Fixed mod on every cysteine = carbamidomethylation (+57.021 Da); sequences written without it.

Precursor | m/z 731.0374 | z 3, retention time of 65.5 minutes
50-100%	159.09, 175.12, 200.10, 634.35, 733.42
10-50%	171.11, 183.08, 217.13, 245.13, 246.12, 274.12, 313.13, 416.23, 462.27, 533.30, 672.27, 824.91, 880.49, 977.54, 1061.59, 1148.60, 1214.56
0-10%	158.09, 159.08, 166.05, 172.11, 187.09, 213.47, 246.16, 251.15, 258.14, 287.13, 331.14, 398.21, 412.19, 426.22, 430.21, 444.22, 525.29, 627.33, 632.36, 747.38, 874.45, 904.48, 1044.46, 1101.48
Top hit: IGSWVGGDRDGNPFVTASVTR (0.99)
Formula: C95H147N29O31 | Theoretical neutral mass: 2190.0818 Da | Mass error: +3.9 ppm | Matched intensity: 76% | Cleavages seen: 12 of 20 | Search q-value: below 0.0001
Peak annotations:
634.35 y6
159.09 imm. W
733.42 y7
175.12 y1
1214.56 b12
171.11 b2
245.13 int. PF
533.30 y5
977.54 y9
217.13 int. PF-CO
246.12 int. SW-CO
313.13 int. GSW-H2O
274.12 int. SW
880.49 y8
462.27 y4
824.91 y16++
1148.60 y11
416.23 a4
430.21 int. GSWV
525.29 b5-H2O
159.08 int. AS
426.22 b4-H2O
331.14 int. GSW
258.14 b3
874.45 y17++
444.22 b4
158.09 y1-NH3

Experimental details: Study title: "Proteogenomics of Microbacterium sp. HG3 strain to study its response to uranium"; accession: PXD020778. The sample is from Microbacterium sp. The sample: strain: HG3. Proteolysis: trypsin. Acquired on Q Exactive HF.